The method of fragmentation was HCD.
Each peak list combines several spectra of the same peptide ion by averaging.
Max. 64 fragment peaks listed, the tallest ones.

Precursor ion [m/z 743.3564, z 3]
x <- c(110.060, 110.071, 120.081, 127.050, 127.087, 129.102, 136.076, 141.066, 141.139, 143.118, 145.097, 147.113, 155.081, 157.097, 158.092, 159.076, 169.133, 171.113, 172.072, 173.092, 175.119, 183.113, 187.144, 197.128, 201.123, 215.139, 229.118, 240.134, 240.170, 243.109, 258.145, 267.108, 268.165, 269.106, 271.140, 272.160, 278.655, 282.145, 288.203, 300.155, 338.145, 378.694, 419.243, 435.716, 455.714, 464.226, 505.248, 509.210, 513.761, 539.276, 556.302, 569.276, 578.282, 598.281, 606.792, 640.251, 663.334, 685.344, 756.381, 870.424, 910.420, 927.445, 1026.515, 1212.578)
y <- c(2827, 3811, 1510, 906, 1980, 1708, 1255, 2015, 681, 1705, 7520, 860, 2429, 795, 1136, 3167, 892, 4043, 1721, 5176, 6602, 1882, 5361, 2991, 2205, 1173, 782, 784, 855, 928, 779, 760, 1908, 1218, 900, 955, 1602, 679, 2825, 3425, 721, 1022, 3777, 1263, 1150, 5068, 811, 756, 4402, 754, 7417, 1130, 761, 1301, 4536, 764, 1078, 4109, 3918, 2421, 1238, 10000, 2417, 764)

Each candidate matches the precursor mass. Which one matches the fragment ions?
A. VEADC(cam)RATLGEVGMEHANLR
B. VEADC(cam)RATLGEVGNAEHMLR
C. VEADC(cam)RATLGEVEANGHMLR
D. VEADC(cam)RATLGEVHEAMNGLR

B - VEADC(cam)RATLGEVGNAEHMLR.

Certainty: 0.99
Fragment matches: 175.12 = y1 | 288.20 = y2 | 419.24 = y3 | 556.30 = y4 | 278.66 = y4++ | 685.34 = y5 | 756.38 = y6 | 378.69 = y6++ | 870.42 = y7 | 435.72 = y7++ | 927.45 = y8 | 464.23 = y8++ | 1026.52 = y9 | 513.76 = y9++ | 578.28 = y10++ | 1212.58 = y11 | 606.79 = y11++ | 663.33 = y12++ | 229.12 = b2 | 300.16 = b3 | 158.09 = y1-NH3 | 539.28 = y4-NH3 | 910.42 = y8-NH3 | 455.71 = y8-NH3++ | 505.25 = y9-NH3++ | 569.28 = y10-H2O++ | 598.28 = y11-NH3++ | 282.15 = b3-H2O | 201.12 = a2 | 272.16 = a3 | 129.10 = int. VG-CO | 143.12 = int. LG-CO | 145.10 = int. AT-CO | 155.08 = int. AT-H2O | 157.10 = int. VG | 171.11 = int. LG | 172.07 = int. GN | 173.09 = int. AT | 187.14 = int. TL-CO | 197.13 = int. TL-H2O | 215.14 = int. TL | 243.11 = int. GNA | 267.11 = int. EH | 269.11 = int. HM | 271.14 = int. VGN | 338.15 = int. AEH | 110.07 = imm H